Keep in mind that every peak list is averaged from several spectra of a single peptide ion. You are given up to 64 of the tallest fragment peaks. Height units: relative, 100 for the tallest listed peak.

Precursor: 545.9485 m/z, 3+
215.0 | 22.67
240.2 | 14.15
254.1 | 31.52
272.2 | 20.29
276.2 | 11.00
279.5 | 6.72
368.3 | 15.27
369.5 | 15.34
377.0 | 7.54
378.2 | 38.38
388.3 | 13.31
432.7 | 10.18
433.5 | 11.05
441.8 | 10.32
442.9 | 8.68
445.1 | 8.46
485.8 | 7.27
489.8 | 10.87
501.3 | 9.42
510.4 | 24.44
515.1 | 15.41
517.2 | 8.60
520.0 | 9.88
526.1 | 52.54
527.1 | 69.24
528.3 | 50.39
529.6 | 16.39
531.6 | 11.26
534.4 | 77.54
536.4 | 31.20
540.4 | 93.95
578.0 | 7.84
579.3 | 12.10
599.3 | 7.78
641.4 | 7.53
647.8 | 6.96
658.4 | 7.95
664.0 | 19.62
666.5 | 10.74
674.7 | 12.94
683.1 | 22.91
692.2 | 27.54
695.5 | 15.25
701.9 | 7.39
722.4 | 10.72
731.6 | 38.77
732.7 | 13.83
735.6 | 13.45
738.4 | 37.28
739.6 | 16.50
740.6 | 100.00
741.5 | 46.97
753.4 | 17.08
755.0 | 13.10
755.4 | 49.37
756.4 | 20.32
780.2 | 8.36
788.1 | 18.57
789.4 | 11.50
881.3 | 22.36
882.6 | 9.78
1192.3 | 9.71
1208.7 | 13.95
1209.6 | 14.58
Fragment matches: y(2) +PR at 272.2, y(5) +TER at 658.4, y(6) +P at 755.4, y(6)²⁺ at 378.2, y(8)²⁺ +SQ at 485.8, y(9)²⁺ +S at 529.6, y(13)²⁺ at 692.2, y(14)²⁺ +P at 740.6, b(2) +RP at 254.1, b(6) at 579.3, b(8) +SS at 753.4, b(8)²⁺ at 377.0, b(9) +Q at 881.3, b(10)²⁺ +P at 489.8, b(11)²⁺ +T at 540.4, b(12) +E at 1208.7, b(14)²⁺ +RP at 731.6, y(5)-NH3 at 641.4, y(6)-NH3 at 738.4, b(8)-H2O²⁺ at 368.3, b(14)-H2O²⁺ at 722.4, b(13)²⁺ or y(13)-H2O²⁺ at 683.1, y(6)-NH3+i at 739.6, y(6)+i at 756.4
Sequence: RPGPGNSSQPTERPR - near certain, 99%
Modifications: none; Formula: C66H110N26O23; Calculated mass: 1634.8237 Da; Bond coverage: 11 of 14; Protein match: LSM complex subunit lsm7 (lsm7, O74499); Position in protein: 7-21; Species: Schizosaccharomyces pombe

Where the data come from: Sample source (organism): Schizosaccharomyces pombe. Fragment ions were generated by CID. Fragment m/z values are accurate only to about 0.5.